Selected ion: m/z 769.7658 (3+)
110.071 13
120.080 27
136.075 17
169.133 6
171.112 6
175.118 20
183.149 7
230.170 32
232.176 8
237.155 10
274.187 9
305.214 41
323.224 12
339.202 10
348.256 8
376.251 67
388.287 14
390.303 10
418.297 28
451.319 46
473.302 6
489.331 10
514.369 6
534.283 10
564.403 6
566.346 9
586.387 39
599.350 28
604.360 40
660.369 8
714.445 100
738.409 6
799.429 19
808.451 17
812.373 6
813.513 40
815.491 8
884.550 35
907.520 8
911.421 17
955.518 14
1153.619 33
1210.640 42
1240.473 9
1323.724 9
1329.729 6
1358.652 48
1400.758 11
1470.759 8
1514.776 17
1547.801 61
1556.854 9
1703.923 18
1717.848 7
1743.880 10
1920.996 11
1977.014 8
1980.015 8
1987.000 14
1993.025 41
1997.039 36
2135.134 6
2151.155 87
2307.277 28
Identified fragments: F immonium at 120.080 | intact tag at 305.214 | a1 at 390.303 | b1 at 418.297 | y1 at 451.319 | b2 at 489.331 | y2 at 564.403 | b3 at 604.360 | b5 at 808.451 | b6 at 907.520 | y9 at 1329.729 | y10 at 1400.758 | b12 at 1514.776 | y12 at 1556.854 | y13 at 1703.923 | b14 at 1743.880 | p at 2307.277
Best candidate: [TMTpro]-LADFGVAGQLTDTQIK[TMTpro] plus a sodium ion in place of a proton (+21.982 Da), site not determined (confidence 90%)
Observed mass: 2306.276 Da

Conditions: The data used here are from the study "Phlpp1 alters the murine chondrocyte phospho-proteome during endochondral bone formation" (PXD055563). Source species: Mus musculus. The sample: material: chondrocytes; extract: total protein (unenriched); fraction: 10. The enzyme used for digestion was trypsin. The mass spectrometer was Orbitrap Fusion Lumos.